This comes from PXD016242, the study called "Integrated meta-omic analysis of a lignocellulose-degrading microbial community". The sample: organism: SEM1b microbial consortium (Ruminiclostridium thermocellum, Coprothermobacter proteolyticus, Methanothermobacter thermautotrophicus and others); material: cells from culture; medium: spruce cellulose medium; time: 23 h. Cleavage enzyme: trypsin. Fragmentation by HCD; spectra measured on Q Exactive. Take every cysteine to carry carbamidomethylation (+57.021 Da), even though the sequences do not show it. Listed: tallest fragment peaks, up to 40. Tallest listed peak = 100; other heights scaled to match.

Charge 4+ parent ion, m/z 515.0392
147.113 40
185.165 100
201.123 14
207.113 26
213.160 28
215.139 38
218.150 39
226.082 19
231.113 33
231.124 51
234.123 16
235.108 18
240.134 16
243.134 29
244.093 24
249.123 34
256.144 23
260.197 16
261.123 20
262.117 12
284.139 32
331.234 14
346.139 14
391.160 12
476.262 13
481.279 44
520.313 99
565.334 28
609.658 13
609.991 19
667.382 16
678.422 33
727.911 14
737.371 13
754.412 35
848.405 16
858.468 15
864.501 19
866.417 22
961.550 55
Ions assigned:
m/z 185.165: a2
m/z 961.550: y8
m/z 481.279: y8^2+
m/z 147.113: y1
m/z 218.150: y2
m/z 678.422: y6
m/z 213.160: b2
m/z 565.334: y5
m/z 864.501: y7
m/z 858.468: y14^2+
m/z 201.123: y2-NH3
m/z 727.911: y12^2+
m/z 331.234: y3
m/z 391.160: int(ENF)
Match: VIENFVEKHPWISFLAK, secure
Mods: none | Monoisotopic mass: 2056.1146 Da | Explained intensity: 40% | Bond coverage: 10 of 16 | Source protein: phosphoserine transaminase (Cthe_0295, A3DC54) | Position in protein: 279-295 | Taxon: Acetivibrio thermocellus | Observed mass: 2056.128 Da